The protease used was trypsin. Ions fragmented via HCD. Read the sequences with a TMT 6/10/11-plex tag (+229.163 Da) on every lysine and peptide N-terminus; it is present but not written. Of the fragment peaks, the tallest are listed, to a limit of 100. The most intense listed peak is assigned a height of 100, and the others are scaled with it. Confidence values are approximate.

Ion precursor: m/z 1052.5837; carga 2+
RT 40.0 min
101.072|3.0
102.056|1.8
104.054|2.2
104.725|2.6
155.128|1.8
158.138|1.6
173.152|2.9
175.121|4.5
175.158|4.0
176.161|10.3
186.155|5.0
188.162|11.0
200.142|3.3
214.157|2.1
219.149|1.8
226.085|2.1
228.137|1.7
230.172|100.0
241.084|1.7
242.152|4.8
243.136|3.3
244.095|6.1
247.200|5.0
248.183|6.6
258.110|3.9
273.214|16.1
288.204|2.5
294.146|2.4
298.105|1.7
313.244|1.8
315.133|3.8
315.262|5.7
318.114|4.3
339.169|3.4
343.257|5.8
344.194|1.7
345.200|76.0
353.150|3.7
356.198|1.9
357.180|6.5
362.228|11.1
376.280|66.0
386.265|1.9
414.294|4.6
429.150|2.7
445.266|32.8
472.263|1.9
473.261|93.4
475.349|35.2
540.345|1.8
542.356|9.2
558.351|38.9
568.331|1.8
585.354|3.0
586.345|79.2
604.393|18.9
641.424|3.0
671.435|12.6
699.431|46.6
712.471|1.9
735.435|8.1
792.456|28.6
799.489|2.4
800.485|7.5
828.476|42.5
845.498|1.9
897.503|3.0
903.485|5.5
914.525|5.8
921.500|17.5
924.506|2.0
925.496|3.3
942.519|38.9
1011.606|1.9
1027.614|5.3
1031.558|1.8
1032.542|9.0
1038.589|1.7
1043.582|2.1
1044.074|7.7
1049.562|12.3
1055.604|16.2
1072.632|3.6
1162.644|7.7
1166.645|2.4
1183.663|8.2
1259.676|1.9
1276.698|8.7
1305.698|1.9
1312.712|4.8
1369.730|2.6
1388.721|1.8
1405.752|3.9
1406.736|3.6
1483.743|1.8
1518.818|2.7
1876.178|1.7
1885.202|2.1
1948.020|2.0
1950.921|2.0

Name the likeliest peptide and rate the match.
- DQLLENLQEGMEVK, 0.99

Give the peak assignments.
101.07	immonium Q
102.06	immonium E
104.05	immonium M
200.14	int. NL-CO
214.16	int. QL-CO
226.09	int. EN-H2O
228.14	int. NL
230.17	whole tag
242.15	int. QL
243.14	int. LE
244.10	int. EN
258.11	int. QE
315.13	int. QEG
318.11	int. EGM
339.17	int. LEN-H2O
345.20	b1
356.20	int. NLQ
357.18	int. LEN
376.28	y1
445.27	a2
473.26	b2
475.35	y2
558.35	a3
568.33	b3-H2O
586.35	b3
604.39	y3
671.44	a4
699.43	b4
735.44	y4
792.46	y5
800.49	a5
828.48	b5
903.49	y6-H2O
914.53	a6
921.50	y6
924.51	b6-H2O
925.50	b6-NH3
942.52	b6
1027.61	a7
1031.56	y7-H2O
1032.54	y7-NH3
1043.58	p-H2O++
1044.07	p-NH3++
1049.56	y7
1055.60	b7
1162.64	y8
1166.65	b8-NH3
1183.66	b8
1276.70	y9
1312.71	b9
1369.73	b10
1483.74	b11-NH3
1518.82	y11

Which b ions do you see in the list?
b1, b2, b3, b4, b5, b6, b7, b8, b9 and b10.